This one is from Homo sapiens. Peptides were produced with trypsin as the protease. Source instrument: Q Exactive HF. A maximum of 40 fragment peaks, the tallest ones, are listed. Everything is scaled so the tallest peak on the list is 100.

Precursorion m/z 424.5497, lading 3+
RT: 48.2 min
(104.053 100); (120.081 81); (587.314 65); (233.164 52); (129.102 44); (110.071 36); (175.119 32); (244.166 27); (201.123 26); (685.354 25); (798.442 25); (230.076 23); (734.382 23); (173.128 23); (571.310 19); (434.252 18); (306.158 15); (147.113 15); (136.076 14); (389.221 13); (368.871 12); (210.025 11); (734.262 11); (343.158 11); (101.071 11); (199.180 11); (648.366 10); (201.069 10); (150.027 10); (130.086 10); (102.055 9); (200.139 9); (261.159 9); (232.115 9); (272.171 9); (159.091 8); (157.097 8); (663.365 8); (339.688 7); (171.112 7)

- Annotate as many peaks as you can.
  104.053 is Imm-M, 110.071 is Imm-H, 175.119 is y1, 306.158 is y2, 343.158 is internal-NDI, 434.252 is y3, 571.310 is y4, 685.354 is y5, 798.442 is y6

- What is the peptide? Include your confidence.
  1. MNDILNHKMR, probability 99%